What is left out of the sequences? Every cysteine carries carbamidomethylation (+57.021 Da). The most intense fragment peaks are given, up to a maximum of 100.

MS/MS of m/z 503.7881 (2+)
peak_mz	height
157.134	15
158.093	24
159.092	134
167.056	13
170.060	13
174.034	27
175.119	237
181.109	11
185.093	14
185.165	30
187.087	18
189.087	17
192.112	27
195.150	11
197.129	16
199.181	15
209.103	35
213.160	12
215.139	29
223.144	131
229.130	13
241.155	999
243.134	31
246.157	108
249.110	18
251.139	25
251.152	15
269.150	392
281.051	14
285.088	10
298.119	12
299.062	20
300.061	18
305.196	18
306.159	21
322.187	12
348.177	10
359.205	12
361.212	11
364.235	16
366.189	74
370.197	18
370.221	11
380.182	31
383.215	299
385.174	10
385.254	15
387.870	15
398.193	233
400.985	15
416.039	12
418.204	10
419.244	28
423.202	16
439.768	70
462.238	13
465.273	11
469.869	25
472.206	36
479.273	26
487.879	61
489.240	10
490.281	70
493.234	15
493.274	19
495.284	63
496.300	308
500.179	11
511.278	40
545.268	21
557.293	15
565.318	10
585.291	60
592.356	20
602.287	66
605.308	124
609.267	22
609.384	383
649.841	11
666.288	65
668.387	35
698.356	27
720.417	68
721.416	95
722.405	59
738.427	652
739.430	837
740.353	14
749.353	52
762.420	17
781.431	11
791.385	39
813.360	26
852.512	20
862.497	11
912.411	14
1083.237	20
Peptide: (+26)-ELELIHAR
Confidence in the match: favoured, 75%
Runners-up: something unlisted, outside chance, 25%
Measured neutral mass: 1005.562 Da
Peaks accounted for: 158.093 (y1-NH3), 175.119 (y1), 181.109 (int HA-CO), 209.103 (int HA), 215.139 (int LE-CO), 229.130 (y2-NH3), 241.155 (a2), 243.134 (int LE), 246.157 (y2), 251.139 (b2-H2O), 251.152 (int IH), 269.150 (b2), 305.196 (y5^2), 322.187 (int IHA), 364.235 (int LIH), 366.189 (y3-NH3), 370.197 (a3), 380.182 (b3-H2O), 383.215 (y3), 398.193 (b3), 479.273 (y4-NH3), 493.274 (int ELIH), 496.300 (y4), 511.278 (b4), 592.356 (y5-NH3), 609.384 (y5), 720.417 (y6-H2O), 738.427 (y6)

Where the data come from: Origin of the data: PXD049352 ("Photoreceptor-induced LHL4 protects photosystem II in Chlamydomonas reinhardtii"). The sample was sourced from Chlamydomonas reinhardtii. The peptides result from digestion with trypsin. What were the spectra measured on? Orbitrap Exploris 480.